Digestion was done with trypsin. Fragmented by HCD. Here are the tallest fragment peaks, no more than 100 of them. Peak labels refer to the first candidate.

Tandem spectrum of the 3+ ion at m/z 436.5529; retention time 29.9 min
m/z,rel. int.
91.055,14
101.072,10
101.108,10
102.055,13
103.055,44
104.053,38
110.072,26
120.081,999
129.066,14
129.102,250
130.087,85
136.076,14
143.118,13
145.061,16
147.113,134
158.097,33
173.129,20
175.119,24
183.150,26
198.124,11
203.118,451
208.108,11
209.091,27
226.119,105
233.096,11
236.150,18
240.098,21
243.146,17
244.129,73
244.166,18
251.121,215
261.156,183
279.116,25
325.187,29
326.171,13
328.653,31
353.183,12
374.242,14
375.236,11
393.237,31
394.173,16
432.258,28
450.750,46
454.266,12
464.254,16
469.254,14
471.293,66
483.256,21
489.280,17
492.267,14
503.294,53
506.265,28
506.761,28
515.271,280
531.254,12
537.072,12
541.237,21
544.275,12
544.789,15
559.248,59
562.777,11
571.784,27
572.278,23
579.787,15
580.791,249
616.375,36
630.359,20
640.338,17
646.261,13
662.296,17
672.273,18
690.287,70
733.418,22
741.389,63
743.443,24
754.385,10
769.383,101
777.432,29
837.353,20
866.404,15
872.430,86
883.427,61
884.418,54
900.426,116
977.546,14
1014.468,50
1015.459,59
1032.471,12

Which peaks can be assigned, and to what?
mz,ion
147.113,y1 +K
261.156,y2 +N
374.242,y3 +I
471.293,y4 +P
236.150,y4^2
393.237,y7^2 +RGT
450.750,y8^2 +D
515.271,y9^2 +E
580.791,y10^2 +M
279.116,b2 +FM
837.353,b7
129.102,y1-H2O
130.087,y1-NH3
243.146,y2-H2O
244.129,y2-NH3
454.266,y4-NH3
506.265,y9-H2O^2
506.761,y9-NH3^2
571.784,y10-H2O^2
572.278,y10-NH3^2
251.121,a2
325.187,internal PIN
101.108,imm(K)
102.055,imm(E)
104.053,imm(M)
120.081,imm(F)

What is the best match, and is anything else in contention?
- FMEDRGTPINK	0.99

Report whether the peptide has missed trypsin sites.
Missed cleavage count: 1; located after R5.

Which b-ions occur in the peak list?
b2 and b7.

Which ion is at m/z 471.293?
That's y4 at m/z 471.293, in other words the last 4 residues (PINK), charge 1+.